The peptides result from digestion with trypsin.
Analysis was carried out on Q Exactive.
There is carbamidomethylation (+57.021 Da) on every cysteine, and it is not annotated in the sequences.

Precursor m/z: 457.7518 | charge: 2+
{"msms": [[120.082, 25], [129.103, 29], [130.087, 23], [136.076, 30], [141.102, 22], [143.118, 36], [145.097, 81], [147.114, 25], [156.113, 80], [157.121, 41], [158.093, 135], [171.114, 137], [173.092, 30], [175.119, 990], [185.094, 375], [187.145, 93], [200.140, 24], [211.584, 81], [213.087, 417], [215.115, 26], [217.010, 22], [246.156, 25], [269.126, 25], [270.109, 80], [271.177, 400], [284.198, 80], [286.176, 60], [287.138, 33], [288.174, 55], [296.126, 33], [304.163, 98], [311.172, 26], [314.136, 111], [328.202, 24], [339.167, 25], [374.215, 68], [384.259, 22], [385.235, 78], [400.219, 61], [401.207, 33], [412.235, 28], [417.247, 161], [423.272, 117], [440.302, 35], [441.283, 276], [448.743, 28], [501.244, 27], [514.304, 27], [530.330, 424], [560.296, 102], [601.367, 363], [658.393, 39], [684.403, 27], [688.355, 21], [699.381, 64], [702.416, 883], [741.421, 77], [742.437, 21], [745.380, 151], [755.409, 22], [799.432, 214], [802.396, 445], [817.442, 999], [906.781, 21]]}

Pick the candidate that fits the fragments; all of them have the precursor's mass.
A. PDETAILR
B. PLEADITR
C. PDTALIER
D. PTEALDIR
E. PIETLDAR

C (PDTALIER). Matching the b and y ions to the spectrum gives 4 for A, 2 for B, 9 for C, 2 for D and 3 for E.

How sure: 0.99
Fragment ions:
* 145.097 = int. TA-CO
* 158.093 = y1-NH3+
* 173.092 = int. TA
* 175.119 = y1+
* 185.094 = a2+
* 213.087 = b2+
* 286.176 = int. TAL
* 287.138 = y2-NH3+
* 296.126 = b3-H2O+
* 304.163 = y2+
* 314.136 = b3+
* 400.219 = y3-NH3+
* 401.207 = int. DTAL
* 417.247 = y3+
* 448.743 = prec-H2O++
* 530.330 = y4+
* 601.367 = y5+
* 684.403 = y6-H2O+
* 702.416 = y6+
* 799.432 = y7-H2O+
* 817.442 = y7+